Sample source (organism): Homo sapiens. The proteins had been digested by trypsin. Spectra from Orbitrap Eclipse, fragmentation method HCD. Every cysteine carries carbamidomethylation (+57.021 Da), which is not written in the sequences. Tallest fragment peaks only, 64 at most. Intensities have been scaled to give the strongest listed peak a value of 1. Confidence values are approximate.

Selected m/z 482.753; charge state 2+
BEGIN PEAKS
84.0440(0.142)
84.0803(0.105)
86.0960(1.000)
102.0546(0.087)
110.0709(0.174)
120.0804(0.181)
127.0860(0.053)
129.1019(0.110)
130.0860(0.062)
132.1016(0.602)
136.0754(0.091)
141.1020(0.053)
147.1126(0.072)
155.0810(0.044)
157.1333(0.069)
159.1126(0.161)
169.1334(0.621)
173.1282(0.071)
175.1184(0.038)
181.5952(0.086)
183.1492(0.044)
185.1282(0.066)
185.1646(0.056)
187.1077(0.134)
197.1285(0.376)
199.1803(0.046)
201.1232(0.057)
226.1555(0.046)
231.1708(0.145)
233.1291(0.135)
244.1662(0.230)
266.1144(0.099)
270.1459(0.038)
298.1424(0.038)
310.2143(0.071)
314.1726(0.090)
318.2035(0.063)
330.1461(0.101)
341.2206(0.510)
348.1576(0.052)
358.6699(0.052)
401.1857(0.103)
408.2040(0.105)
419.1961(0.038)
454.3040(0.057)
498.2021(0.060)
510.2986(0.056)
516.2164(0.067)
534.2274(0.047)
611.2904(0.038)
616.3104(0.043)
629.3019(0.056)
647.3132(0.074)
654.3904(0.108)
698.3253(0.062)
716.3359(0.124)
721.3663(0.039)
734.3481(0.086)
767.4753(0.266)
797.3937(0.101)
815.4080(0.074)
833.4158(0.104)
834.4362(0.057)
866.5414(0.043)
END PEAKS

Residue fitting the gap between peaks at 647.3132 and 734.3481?
Delta = 87.0349; match: serine (S) (residue mass 87.0320).

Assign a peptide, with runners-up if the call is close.
EGPYSISVL
Assignment confidence: high, 95%
Other contenders: -

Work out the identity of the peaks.
86.10 [imm(L/I)], 102.05 [a1], 132.10 [y1], 136.08 [imm(Y)], 231.17 [y2], 266.11 [b3-H2O], 318.20 [y3], 348.16 [internal-PYS], 516.22 [b5-H2O], 534.23 [b5], 629.30 [b6-H2O], 647.31 [b6], 716.34 [b7-H2O], 734.35 [b7], 815.41 [b8-H2O], 833.42 [b8]